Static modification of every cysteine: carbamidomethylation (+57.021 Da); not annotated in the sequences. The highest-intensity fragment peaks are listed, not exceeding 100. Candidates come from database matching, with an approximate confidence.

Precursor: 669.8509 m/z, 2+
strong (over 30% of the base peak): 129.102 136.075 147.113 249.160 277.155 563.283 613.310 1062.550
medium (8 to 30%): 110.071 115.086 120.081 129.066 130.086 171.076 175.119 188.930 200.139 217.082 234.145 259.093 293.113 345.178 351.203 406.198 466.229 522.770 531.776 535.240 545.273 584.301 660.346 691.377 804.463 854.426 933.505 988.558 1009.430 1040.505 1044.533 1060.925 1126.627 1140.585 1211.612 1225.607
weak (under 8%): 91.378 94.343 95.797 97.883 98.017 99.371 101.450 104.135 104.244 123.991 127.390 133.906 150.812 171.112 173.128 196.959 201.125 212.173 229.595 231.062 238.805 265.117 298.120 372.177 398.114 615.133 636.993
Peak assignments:
120.081: immonium F
129.102: y(1)-H2O
130.086: y(1)-NH3
136.075: immonium Y
147.113: y(1)
249.160: a(2)
259.093: internal EE
265.117: internal YE-CO
277.155: b(2)
293.113: internal YE
351.203: y(3)
372.177: internal EEL
406.198: b(3)
466.229: y(4)
522.770: y(9)-H2O(2+)
531.776: y(9)(2+)
535.240: b(4)
563.283: y(5)
613.310: y(10)(2+)
691.377: y(6)
804.463: y(7)
933.505: y(8)
1044.533: y(9)-H2O
1062.550: y(9)
1225.607: y(10)
Candidate: LYEELKPN(deam)GFK
Probability correct: 0.99
Elemental formula: C63H95N13O19
Cleavages seen: 9 of 10
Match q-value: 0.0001
From protein: CRISPR-associated endonuclease Cas9 (cas9, A0A2G8IAT9)
Residues: 734-744

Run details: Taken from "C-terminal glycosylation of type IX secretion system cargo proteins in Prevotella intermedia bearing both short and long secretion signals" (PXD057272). Species: Prevotella intermedia ATCC 25611 = DSM 20706. Experimental condition: strain: ATCC 25611; medium: brain-heart infusion and tryptic soy broth with hemin, vitamin K and cysteine; time: 24 h growth. The digesting enzyme was trypsin. Data acquired on Orbitrap Fusion Lumos.